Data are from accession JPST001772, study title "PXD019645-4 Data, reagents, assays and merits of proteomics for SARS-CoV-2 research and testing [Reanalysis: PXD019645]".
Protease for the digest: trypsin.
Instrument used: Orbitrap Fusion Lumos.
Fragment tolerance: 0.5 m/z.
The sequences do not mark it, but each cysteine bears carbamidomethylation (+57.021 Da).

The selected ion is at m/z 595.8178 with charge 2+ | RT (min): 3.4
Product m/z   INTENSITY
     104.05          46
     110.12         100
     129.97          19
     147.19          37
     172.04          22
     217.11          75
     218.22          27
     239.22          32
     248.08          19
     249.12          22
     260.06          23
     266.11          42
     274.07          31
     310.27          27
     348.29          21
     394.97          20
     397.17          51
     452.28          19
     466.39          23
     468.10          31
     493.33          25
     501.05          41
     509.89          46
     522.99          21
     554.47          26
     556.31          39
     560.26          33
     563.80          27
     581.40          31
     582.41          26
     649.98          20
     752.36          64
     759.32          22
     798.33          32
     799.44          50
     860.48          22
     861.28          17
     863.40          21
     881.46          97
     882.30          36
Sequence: ATHEGLNAHLK - 0.99
Theoretical neutral mass: 1189.6204 Da
Error: +0.6 ppm
Backbone bonds with an ion: 9 of 10
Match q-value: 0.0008
Peak annotations:
147.19  y1
260.06  y2
397.17  y3
468.10  y4
348.29  y6(2+)
752.36  y7
881.46  y8
509.89  y9(2+)
560.26  y10(2+)
310.27  b3
466.39  b9(2+)
522.99  b10(2+)
129.97  y1-17
863.40  y8-18
110.12  immonium H
882.30  y8+i